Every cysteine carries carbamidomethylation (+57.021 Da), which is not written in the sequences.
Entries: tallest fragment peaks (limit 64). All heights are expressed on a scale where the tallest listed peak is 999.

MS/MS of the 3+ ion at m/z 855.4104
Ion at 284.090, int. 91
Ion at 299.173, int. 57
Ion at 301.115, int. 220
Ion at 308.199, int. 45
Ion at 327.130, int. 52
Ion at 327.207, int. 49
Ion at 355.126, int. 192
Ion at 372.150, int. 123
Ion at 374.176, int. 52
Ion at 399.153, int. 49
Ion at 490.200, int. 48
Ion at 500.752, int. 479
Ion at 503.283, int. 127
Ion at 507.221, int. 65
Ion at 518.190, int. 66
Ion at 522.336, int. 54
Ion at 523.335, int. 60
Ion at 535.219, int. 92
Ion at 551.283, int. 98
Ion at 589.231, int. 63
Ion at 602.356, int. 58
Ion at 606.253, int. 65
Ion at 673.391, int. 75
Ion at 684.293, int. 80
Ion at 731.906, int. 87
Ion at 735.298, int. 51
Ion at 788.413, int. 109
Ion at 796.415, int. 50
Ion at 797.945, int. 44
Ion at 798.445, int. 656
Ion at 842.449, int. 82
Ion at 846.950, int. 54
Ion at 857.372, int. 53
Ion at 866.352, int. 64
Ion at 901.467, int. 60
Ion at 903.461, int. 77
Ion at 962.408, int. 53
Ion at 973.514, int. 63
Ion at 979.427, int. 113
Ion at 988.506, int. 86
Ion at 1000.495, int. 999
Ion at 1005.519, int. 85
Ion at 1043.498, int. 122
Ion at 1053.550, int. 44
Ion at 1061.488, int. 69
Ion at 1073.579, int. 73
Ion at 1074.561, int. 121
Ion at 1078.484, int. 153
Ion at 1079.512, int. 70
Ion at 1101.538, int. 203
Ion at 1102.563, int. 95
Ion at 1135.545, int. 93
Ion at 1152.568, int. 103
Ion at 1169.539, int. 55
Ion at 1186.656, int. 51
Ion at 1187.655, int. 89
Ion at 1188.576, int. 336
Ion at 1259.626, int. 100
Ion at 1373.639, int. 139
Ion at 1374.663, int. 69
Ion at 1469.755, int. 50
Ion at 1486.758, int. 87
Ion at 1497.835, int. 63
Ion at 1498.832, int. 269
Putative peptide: GNEAYAEMLVLNASTPDDAVADVAK (0.98)
Modified residues: none | Precursor mass error: -0.7 ppm | Intensity explained: 57% | Bonds covered: 16 of 24 | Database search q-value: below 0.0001 | Protein: Uncharacterized protein (MXAN_4150, Q1D4U8) | Protein positions: 109-133 | Precursor neutral mass: 2563.209 Da | Residues whose order the peaks leave open: G1-E3, M8-L9, P16-D17, A21-K25
Assignments: b3-NH3 284.09 | internal LNA 299.17 | b3 301.12 | b4-NH3 355.13 | b4 372.15 | internal EML 374.18 | internal PDDA 399.15 | y10^2 500.75 | y5 503.28 | a5 507.22 | b5-NH3 518.19 | b5 535.22 | y11^2 551.28 | b6-NH3 589.23 | y6 602.36 | b6 606.25 | y7 673.39 | b7 735.30 | y8 788.41 | b9-NH3 962.41 | b9 979.43 | y10 1000.50 | b10 1078.48 | y11 1101.54 | y12 1188.58 | y13 1259.63 | y14 1373.64 | y15 1486.76

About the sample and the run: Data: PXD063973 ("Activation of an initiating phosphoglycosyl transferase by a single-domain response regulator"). Biological source: Myxococcus xanthus DK 1622. Conditions of this sample: strain: DK1622 background; material: cells. The digest was prepared with trypsin. The instrument in this experiment was Orbitrap Exploris 480; ions were fragmented by HCD.